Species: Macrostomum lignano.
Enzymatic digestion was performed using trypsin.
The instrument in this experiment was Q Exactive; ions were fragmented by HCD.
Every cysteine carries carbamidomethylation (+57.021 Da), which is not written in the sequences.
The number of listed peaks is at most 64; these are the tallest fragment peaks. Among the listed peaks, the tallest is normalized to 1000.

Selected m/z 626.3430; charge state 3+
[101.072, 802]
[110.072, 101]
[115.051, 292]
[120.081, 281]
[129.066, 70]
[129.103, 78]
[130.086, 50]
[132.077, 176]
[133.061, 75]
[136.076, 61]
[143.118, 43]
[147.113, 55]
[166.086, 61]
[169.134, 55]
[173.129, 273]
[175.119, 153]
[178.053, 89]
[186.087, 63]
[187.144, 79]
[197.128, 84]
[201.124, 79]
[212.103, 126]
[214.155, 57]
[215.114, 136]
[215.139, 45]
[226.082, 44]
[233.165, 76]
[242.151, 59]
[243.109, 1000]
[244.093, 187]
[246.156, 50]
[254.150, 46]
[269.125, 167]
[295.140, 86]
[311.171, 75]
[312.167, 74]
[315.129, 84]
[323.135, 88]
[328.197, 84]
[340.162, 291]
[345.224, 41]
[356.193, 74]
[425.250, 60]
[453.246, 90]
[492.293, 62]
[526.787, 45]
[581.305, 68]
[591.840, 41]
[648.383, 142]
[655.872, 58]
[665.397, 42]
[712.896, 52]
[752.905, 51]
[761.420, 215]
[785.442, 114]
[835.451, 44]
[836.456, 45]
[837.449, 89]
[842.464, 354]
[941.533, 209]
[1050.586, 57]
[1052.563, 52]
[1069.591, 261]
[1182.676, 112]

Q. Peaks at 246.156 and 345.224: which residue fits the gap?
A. Delta = 99.068; match: valine (V) (residue mass 99.068).

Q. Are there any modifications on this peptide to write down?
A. Modifications to report: none.

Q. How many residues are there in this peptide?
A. It has 19 residues.

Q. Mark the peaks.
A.
y1 +R	175.119
y2 +A	246.156
y3 +V	345.224
y4 +F	492.293
y6 +GV	648.383
y7 +H	785.442
y8 +G	842.464
y9 +V	941.533
y10 +Q	1069.591
y11 +I	1182.676
y11 2+	591.840
y13 2+ +GA	655.872
y14 2+ +N	712.896
y15 2+ +P	761.420
b2 +GG	115.051
b3 +Q	243.109
b4 +I	356.193
b5 +P	453.246
y3-NH3	328.197
y10-NH3	1052.563
y10-NH3 2+	526.787
y15-NH3 2+	752.905
b3-NH3	226.082
a3	215.114
a5	425.250
int. GA	129.066
int. GQ	186.087
int. PN	212.103
int. QI-CO	214.155
int. QI	242.151
int. PNG	269.125
int. PNGA	340.162
int. PNGAIQ	581.305
imm. Q	101.072
imm. H	110.072
imm. F	120.081

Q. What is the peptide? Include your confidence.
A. GGQIPNGAIQVGHGVFVAR
Posterior probability: 99%